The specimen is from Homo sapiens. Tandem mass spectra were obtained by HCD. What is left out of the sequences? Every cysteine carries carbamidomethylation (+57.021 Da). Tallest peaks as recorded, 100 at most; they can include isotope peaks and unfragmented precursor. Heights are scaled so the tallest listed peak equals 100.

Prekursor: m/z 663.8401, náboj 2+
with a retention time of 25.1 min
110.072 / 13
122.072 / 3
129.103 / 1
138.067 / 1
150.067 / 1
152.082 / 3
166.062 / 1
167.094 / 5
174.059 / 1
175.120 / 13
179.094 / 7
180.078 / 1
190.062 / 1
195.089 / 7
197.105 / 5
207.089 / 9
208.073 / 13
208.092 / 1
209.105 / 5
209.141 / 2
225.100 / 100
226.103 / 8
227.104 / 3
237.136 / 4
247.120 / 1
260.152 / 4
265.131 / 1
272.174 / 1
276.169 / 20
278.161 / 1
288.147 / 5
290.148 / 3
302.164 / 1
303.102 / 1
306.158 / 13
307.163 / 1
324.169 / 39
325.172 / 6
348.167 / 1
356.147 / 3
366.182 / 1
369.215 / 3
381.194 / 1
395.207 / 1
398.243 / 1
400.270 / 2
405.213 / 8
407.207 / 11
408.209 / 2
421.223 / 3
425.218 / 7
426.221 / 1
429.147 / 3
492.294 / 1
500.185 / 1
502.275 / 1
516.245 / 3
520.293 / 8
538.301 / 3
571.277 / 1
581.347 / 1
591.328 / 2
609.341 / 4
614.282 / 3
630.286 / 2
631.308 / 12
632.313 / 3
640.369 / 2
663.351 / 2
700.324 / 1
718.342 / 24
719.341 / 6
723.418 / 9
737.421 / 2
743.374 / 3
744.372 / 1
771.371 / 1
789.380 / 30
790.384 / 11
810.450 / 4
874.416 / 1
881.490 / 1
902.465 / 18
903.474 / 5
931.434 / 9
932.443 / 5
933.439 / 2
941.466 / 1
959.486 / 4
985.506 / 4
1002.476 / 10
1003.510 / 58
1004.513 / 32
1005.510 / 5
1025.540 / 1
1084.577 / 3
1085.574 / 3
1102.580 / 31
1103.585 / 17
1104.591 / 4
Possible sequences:
1. SHVTLASPEETR (99%)
PTMs: none; Elemental formula: C55H91N17O21; Precursor error: +6.1 ppm; Matched intensity: 79%; Observed mass: 1325.666 Da; Order taken from the database: S1-H2, P8-E9
Marked peaks: y1 at 175.120 | y2 at 276.169 | y3 at 405.213 | y5 at 631.308 | y6 at 718.342 | y7 at 789.380 | y8 at 902.465 | y9 at 1003.510 | y10 at 1102.580 | b2 at 225.100 | b3 at 324.169 | b4 at 425.218 | b5 at 538.301 | b6 at 609.341 | y4-H2O at 516.245 | y5-NH3 at 614.282 | y7-H2O at 771.371 | y9-H2O at 985.506 | y10-H2O at 1084.577 | b2-H2O at 207.089 | b3-H2O at 306.158 | b4-H2O at 407.207 | b5-H2O at 520.293 | b6-H2O at 591.328 | a2 at 197.105 | a6 at 581.347 | int(HV-CO) at 209.141 | int(PE) at 227.104 | int(HV) at 237.136 | int(PEE) at 356.147 | int(LASP) at 369.215 | imm. H at 110.072 | b2-H2O 13C at 208.092 | b2 13C at 226.103 | b3-H2O 13C at 307.163 | b3 13C at 325.172 | b4-H2O 13C at 408.209 | b4 13C at 426.221 | y5 13C at 632.313 | y6 13C at 719.341 | y7 13C at 790.384 | y8 13C at 903.474 | y9 13C at 1004.513 | y9 13C2 at 1005.510 | y10-H2O 13C at 1085.574 | y10 13C at 1103.585 | y10 13C2 at 1104.591